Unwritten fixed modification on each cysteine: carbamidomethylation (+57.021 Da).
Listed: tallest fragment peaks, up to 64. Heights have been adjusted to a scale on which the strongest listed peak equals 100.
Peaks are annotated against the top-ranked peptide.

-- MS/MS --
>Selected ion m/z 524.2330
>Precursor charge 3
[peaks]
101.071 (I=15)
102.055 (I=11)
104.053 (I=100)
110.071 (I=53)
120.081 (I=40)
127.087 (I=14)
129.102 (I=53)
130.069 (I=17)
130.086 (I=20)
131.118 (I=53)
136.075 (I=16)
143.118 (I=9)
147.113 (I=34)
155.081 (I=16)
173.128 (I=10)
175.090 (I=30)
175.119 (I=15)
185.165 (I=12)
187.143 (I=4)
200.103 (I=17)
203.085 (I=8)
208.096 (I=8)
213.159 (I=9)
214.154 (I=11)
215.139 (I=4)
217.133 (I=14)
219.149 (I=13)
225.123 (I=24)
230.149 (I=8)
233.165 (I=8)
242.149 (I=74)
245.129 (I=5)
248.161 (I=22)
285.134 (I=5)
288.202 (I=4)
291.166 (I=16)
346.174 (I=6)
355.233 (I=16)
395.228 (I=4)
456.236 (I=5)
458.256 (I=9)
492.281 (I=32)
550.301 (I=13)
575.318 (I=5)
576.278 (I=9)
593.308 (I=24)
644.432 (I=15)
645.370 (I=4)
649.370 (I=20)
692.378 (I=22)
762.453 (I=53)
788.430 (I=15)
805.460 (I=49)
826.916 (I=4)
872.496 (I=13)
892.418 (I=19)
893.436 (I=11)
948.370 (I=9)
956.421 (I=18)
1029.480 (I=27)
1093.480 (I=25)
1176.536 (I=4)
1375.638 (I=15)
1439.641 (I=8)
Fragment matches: y1+ +K = 147.113, y2+ +T = 248.161, y3+ +F = 395.228, y4+ +P = 492.281, y8+ = 956.421, y9+ +H = 1093.480, y12+ +AQF = 1439.641, b2+ +MA = 203.085, b8+ = 948.370, y1-H2O+ = 129.102, y1-NH3+ = 130.086, y2-H2O+ = 230.149, y8-CH4SO+ = 892.418, y9-CH4SO+ = 1029.480, y12-CH4SO+ = 1375.638, a2+ = 175.090, internal PFT = 346.174, Imm-Q = 101.071, Imm-E = 102.055, Imm-M = 104.053, Imm-H = 110.071, Imm-F = 120.081
Leading candidate: MAQFHGM(ox)EMPFTK [very likely] / MAQFHGMEM(ox)PFTK [long shot]
Localization is not certain.
Modifications: oxidation on M7 | Theoretical neutral mass: 1569.6778 Da | Cleavages seen: 9 of 12

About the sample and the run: The sample was prepared from Homo sapiens. The sample: strain: peripheral blood mononuclear cells; material: whole cell lysate; extract: affinity pull-down on immobilised UNC0965 (biotinylated UNC0638). The digest was prepared with trypsin. Measured on Q Exactive. Fragment peaks have been charge-reduced to 1+ wherever their charge could be determined.